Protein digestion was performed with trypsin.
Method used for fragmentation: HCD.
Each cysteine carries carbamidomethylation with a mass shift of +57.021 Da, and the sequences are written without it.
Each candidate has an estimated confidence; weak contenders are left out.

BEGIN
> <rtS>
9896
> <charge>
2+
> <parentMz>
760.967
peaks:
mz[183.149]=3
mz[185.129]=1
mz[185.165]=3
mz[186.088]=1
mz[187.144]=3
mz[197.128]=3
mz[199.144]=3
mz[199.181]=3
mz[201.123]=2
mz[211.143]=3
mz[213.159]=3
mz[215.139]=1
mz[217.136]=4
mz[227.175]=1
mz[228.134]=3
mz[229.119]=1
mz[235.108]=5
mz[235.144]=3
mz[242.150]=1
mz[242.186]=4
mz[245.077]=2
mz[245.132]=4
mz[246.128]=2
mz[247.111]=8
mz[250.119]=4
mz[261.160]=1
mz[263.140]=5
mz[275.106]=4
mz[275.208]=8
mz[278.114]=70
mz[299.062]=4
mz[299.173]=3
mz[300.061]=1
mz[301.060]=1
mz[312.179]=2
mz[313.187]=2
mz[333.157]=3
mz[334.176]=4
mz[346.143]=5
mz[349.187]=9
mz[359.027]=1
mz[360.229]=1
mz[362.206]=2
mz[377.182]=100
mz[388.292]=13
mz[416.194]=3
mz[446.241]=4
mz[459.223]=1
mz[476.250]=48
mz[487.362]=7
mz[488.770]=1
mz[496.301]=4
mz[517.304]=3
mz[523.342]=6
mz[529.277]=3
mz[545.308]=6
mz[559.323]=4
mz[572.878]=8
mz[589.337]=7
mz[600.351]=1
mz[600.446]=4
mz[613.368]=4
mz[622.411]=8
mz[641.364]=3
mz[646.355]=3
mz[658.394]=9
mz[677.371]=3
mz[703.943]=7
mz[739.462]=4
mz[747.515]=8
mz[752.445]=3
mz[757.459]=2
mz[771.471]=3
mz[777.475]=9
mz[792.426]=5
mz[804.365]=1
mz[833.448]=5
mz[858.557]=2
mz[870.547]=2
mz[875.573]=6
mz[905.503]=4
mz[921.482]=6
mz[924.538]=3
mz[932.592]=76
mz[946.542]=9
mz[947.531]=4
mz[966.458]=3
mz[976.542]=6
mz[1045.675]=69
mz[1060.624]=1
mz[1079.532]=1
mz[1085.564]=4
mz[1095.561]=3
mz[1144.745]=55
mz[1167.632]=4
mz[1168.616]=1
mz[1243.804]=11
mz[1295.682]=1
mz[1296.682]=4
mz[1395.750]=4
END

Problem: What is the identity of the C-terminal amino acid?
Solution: K (lysine).

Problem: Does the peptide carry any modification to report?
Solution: Yes, list carbamylation on the N-terminus.

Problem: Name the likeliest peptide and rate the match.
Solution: [Carbamyl]-AYVVLGQFLVLKK
Est. probability: 99%
Other contenders: nothing close

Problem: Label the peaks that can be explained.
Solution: 185.165 VL-CO internal | 186.088 GQ internal | 199.144 VV internal | 213.159 VL internal | 235.144 YV-CO internal | 242.186 LK internal | 250.119 a2+ | 261.160 FL internal | 263.140 YV internal | 275.208 y2+ | 278.114 b2+ | 299.173 LGQ internal | 333.157 GQF internal | 349.187 a3+ | 360.229 FLV internal | 362.206 YVV internal | 377.182 b3+ | 388.292 y3+ | 446.241 LGQF internal | 476.250 b4+ | 487.362 y4+ | 523.342 y9++ | 572.878 y10++ | 589.337 b5+ | 600.446 y5+ | 622.411 y11++ | 646.355 b6+ | 703.943 y12++ | 747.515 y6+ | 752.445 prec-NH3++ | 875.573 y7+ | 921.482 b8+ | 932.592 y8+ | 1045.675 y9+ | 1144.745 y10+ | 1243.804 y11+

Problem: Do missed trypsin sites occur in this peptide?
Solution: Cleavage was missed after K12, for a total of 1.

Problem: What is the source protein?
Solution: Barrier-to-autointegration factor (BANF1, O75531), residues 42 to 54.

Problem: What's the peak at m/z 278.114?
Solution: The ion b2+ gives the peak at m/z 278.114; it corresponds to the first 2 residues (AY), charge 1+.

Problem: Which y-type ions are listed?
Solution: y2, y3, y4, y5, y6, y7, y8, y9, y10, y11 and y12.